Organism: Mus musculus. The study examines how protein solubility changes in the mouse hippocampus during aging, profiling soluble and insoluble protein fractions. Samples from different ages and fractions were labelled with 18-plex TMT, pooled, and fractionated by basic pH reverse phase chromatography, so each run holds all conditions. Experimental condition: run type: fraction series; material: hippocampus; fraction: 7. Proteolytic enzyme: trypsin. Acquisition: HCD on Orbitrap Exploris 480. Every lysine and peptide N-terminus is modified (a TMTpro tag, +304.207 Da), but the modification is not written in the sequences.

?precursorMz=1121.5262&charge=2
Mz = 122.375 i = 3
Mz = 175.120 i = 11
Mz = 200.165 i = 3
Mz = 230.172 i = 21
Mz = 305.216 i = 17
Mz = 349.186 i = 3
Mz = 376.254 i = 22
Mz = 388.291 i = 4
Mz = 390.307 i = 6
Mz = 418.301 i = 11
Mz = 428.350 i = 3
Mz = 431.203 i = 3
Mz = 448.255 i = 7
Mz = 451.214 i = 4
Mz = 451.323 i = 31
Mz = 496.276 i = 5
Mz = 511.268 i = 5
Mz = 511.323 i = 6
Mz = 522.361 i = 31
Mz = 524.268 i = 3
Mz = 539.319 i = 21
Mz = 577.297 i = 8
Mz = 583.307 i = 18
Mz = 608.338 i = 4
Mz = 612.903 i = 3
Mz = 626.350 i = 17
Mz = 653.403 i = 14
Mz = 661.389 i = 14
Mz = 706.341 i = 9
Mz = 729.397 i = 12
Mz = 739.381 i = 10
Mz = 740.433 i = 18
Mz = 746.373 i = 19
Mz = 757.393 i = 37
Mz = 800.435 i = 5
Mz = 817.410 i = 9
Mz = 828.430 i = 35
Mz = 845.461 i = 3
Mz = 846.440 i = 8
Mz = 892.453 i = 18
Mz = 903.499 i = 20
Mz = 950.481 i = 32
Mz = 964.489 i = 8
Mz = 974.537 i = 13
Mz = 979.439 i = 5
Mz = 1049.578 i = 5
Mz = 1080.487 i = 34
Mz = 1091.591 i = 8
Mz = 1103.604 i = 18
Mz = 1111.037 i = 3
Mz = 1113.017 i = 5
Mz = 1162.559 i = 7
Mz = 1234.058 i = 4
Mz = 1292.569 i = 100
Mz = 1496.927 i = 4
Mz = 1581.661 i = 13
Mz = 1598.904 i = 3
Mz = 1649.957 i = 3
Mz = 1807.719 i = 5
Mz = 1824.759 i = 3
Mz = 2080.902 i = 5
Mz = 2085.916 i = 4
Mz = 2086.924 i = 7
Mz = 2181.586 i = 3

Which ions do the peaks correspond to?
y(1)	175.120
y(3)	349.186
y(4)	448.255
y(5)	577.297
y(6)	706.341
y(9)	979.439
y(10)	1080.487
y(12)	1292.569
y(15)	1581.661
y(17)	1824.759
b(1)	418.301
b(3)	661.389
b(6)	950.481
b(8)	1162.559
y(17)-NH3	1807.719
a(1)	390.307
precursor-NH3(2+)	1113.017
cleaved tag	305.216

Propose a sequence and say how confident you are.
LQDSSDPDTGSEEEVSSR
Confidence in the match: 99%

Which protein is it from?
Rho guanine nucleotide exchange factor 2 (Arhgef2, Q60875), residues 936 to 953.